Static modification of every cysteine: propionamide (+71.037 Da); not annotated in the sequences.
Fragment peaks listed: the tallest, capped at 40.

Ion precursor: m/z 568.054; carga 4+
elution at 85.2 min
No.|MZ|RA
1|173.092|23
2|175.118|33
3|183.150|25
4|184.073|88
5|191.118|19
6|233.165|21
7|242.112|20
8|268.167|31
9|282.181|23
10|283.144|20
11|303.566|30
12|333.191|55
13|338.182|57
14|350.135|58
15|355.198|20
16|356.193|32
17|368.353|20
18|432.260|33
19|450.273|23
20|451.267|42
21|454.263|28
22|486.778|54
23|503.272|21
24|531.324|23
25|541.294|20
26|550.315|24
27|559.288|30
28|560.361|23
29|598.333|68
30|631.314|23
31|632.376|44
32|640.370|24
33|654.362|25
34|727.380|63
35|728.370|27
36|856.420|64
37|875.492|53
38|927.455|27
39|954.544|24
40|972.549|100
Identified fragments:
ion	m/z
y2 +WK	333.191
y3 +V	432.260
y4 +V	531.324
y5 +T	632.376
y8 +GSV	875.492
y9 +P	972.549
y9 2+	486.778
b2 +AT	173.092
b5 +LVC	559.288
y9-H2O	954.544
b3-H2O	268.167
b6-H2O	654.362
int(PGS)	242.112
int(SDF)	350.135
int(PGSVTV)	541.294
Top candidate: ATLVCLISDFYPGSVTVVWK
Estimated probability: 90%
PTMs: only the fixed ones
Formula: C107H165N23O29S
Monoisotopic mass: 2268.1864 Da
Backbone bonds with an ion: 8 of 19
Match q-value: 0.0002
Precursor neutral mass: 2268.187 Da

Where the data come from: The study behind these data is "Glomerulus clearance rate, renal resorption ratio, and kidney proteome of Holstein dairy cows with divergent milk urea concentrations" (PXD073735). The material is from Bos taurus. Experimental condition: strain: German Holstein; material: kidney cortex and medulla; medium: total mixed ration, 15% crude protein. Digestion enzyme: trypsin. Instrument for these spectra: Q Exactive HF.